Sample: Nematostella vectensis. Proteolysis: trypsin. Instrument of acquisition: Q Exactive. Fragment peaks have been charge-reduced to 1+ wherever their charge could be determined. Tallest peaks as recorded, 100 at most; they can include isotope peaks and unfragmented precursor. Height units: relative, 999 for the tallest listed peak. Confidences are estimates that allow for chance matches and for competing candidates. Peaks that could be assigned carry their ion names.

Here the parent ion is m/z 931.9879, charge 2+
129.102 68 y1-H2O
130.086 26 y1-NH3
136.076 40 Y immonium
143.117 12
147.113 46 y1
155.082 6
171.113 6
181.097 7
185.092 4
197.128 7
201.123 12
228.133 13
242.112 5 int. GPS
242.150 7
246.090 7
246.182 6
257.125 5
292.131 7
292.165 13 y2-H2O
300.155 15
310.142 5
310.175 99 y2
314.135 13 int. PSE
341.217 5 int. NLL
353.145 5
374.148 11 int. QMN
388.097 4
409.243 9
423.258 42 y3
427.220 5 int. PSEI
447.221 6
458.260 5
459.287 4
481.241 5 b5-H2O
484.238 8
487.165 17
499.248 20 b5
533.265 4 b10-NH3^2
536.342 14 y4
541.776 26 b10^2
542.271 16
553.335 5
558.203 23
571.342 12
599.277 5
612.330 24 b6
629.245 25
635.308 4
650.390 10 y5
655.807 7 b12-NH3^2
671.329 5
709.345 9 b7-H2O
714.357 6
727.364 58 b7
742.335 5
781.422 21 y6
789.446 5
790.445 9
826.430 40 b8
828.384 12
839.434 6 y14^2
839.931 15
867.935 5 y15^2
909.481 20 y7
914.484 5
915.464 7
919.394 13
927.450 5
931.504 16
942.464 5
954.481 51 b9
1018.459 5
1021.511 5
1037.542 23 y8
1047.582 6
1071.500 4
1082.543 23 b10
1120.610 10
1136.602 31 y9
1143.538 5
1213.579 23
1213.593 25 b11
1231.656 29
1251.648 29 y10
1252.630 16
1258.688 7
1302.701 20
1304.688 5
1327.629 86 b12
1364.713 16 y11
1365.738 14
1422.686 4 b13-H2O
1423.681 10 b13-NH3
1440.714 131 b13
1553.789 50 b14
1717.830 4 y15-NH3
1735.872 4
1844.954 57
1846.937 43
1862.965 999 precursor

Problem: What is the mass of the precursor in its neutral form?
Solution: By the relation M = (m/z − 1.00728) × 2, M is 1861.961 Da.

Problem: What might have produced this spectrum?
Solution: {"KGPSEIDVQQMNLLYK": "99%"}

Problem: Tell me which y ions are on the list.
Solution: y1, y2, y3, y4, y5, y6, y7, y8, y9, y10, y11, y14 and y15.

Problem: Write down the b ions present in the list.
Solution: b5, b6, b7, b8, b9, b10, b11, b12, b13 and b14.

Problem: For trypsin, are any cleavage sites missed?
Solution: Missed cleavage count: 1; located after K1.

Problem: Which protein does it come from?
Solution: Metalloendopeptidase (NEMVEDRAFT_v1g93647, A7RU87), residues 208 to 223.